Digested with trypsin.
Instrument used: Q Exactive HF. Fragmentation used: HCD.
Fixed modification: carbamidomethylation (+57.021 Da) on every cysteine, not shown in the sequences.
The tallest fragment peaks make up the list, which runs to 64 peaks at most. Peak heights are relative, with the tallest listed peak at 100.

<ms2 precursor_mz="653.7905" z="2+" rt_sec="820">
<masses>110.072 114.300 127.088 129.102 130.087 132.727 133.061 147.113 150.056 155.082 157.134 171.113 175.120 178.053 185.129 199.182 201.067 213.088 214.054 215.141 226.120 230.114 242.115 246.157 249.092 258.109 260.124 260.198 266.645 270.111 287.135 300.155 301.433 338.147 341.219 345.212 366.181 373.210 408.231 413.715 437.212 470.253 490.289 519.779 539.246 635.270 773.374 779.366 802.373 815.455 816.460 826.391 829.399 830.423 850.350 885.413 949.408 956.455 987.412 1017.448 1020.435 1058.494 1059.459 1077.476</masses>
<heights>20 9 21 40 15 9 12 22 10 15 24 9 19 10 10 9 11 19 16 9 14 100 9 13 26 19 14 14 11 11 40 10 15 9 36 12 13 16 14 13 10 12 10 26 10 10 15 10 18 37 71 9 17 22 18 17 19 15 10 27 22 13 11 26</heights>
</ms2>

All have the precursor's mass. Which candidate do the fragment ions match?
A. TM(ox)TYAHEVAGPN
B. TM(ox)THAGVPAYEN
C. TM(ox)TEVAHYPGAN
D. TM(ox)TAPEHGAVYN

Answer: A
Matched b and y ion counts: 10 for A, 3 for B, 4 for C and 3 for D.

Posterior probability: 99%
Peak labels:
- y1, 133.061
- y2, 230.114
- y3, 287.135
- y10, 1058.494
- b2, 249.092
- b7, 850.350
- b8, 949.408
- b9, 1020.435
- b10, 1077.476
- b10²⁺, 539.246
- y2-NH3, 213.088
- y3-NH3, 270.111
- b8-CH4SO, 885.413
- b9-CH4SO, 956.455
- b10-H2O, 1059.459
- int. AGP, 226.120
- int. EVA, 300.155
- int. AHE, 338.147
- int. HEV, 366.181
- immonium H, 110.072